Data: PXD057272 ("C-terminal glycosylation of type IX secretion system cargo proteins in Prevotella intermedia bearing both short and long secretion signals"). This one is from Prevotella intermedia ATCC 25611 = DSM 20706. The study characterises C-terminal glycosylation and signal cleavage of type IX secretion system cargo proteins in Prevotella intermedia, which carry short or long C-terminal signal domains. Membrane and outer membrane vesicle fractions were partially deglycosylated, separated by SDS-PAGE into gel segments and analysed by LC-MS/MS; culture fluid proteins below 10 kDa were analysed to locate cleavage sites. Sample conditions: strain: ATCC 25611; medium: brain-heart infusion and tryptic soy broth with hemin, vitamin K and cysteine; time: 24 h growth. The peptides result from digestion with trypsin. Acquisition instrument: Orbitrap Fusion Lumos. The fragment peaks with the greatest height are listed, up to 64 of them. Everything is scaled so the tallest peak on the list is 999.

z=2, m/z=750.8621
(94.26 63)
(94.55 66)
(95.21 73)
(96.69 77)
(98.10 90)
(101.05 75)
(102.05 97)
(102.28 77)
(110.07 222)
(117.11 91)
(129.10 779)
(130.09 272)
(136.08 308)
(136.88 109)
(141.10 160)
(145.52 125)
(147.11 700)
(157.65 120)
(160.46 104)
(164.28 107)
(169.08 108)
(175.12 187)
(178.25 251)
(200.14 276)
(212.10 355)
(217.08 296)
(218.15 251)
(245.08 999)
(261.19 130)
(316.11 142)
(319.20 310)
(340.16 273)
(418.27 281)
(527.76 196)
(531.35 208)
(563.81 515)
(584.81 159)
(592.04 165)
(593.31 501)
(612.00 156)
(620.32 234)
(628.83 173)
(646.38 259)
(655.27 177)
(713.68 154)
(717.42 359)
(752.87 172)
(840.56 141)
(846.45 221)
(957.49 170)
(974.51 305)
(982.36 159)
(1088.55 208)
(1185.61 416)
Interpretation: DEAPNQEADIVTAK, probability 99%
Calculated mass: 1499.7104 Da
Mass error: -0.5 ppm
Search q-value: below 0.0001
Neutral mass: 1499.710 Da
Stretches of unproven order: D1-E2
Explained peaks: 245.08 b2; 129.10 y1-H2O; 147.11 y1; 593.31 y11^2; 1185.61 y11; 717.42 y7; 212.10 internal-PN; 319.20 y3; 974.51 y9; 217.08 a2; 418.27 y4; 200.14 y2-H2O; 340.16 internal-PNQ; 130.09 y1-NH3; 646.38 y6; 218.15 y2; 846.45 y8; 1088.55 y10; 531.35 y5; 655.27 b6; 628.83 y12^2; 957.49 y9-NH3; 316.11 b3; 102.05 immonium E